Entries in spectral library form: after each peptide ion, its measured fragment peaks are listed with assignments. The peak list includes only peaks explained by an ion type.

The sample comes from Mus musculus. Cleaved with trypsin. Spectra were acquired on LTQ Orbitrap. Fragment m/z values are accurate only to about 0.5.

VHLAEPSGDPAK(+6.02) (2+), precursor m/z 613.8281
220.20 = 8% [b2-NH3]; 237.20 = 38% [b2]; 321.30 = 18% [y3]; 332.27 = 4% [b3-H2O]; 350.25 = 40% [b3]
351.32 = 3% [b3 M+1]; 421.23 = 6% [b4]; 550.38 = 34% [b5]; 551.44 = 5% [b5 M+1]; 564.49 = 21% [y11^2+]
604.99 = 100% [precursor-H2O^2+]; 677.39 = 53% [y7]; 678.28 = 3% [y7 M+1]; 788.48 = 10% [y8-H2O]; 806.43 = 16% [y8]
807.39 = 3% [y8 M+1]; 877.50 = 65% [y9]; 878.62 = 4% [y9 M+1]; 906.46 = 29% [b9]; 907.45 = 4% [b9 M+1]
990.63 = 88% [y10]; 991.58 = 15% [y10 M+1]
P(correct): 99%

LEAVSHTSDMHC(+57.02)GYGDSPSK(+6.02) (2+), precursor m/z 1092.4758
424.33 = 45% [y4]; 596.44 = 14% [y6]; 637.41 = 12% [b6]; 738.43 = 16% [b7]; 816.51 = 32% [y8]
825.31 = 13% [b8]; 843.06 = 34% [y15^2+]; 886.50 = 59% [y16^2+]; 922.50 = 22% [b9-H2O]; 924.63 = 16% [b17^2+]
935.91 = 24% [y17^2+]; 940.52 = 74% [b9]; 941.55 = 23% [b9 M+1]; 959.45 = 9% [y9-NH3]; 971.72 = 87% [y18^2+]
976.35 = 46% [y9]; 1016.72 = 45% [b19^2+]; 1071.53 = 21% [b10]; 1072.62 = 9% [b10 M+1]; 1083.40 = 53% [precursor-H2O^2+]
1113.55 = 37% [y10]; 1190.54 = 9% [b11-H2O]; 1208.53 = 43% [b11]; 1209.60 = 15% [b11 M+1]; 1244.64 = 91% [y11]
1245.60 = 30% [y11 M+1]; 1359.49 = 21% [y12]; 1368.62 = 16% [b12]; 1446.63 = 43% [y13]; 1447.61 = 21% [y13 M+1]
1529.62 = 10% [y14-H2O]; 1547.69 = 45% [y14]; 1548.69 = 35% [y14 M+1]; 1588.66 = 25% [b14]; 1589.67 = 20% [b14 M+1]
1684.70 = 15% [y15]; 1742.67 = 21% [b16-H2O]; 1760.92 = 100% [b16]; 1761.86 = 82% [b16 M+1]; 1771.74 = 18% [y16]
1847.87 = 22% [b17]
P(correct): 99%

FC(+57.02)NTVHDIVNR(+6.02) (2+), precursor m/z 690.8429
308.10 = 12% [b2]; 394.44 = 11% [y3]; 507.41 = 37% [y4]; 508.53 = 8% [y4 M+1]; 537.46 = 17% [y9^2+]
605.32 = 12% [b5-NH3 or y5-NH3]; 622.48 = 39% [y5]; 623.47 = 13% [y5 M+1]; 759.47 = 100% [y6 or b6]; 858.53 = 23% [y7]
859.53 = 15% [y7 M+1]; 874.34 = 11% [b7]; 875.28 = 8% [b7 M+1]; 959.54 = 13% [y8]; 960.64 = 7% [y8 M+1]
1073.78 = 20% [y9]; 1074.59 = 14% [y9 M+1]; 1086.51 = 8% [b9]; 1200.47 = 7% [b10]
P(correct): 99%

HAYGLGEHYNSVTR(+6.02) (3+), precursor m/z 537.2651
209.16 = 15% [b2]; 354.20 = 10% [b3-H2O]; 441.74 = 17% [y7^2+]; 468.31 = 11% [y4]; 514.87 = 18% [b9^2+]
571.76 = 6% [b10^2+]; 582.29 = 24% [y5]; 591.45 = 6% [y10^2+]; 619.78 = 21% [y11^2+]; 701.34 = 100% [y12^2+]
710.30 = 6% [b7-H2O]; 736.98 = 64% [y13^2+]; 745.33 = 32% [y6]; 746.45 = 6% [y6 M+1]; 882.59 = 9% [y7]
P(correct): 99%

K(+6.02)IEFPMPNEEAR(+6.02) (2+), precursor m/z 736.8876
506.29 = 5% [b4-H2O]; 524.25 = 11% [b4]; 721.20 = 25% [y6]; 852.33 = 7% [y7]; 949.45 = 100% [y8]
950.39 = 5% [y8 M+1]; 1096.43 = 27% [y9]; 1097.47 = 4% [y9 M+1]; 1221.50 = 10% [b10]; 1225.53 = 27% [y10]
1338.69 = 8% [y11]
P(correct): 99%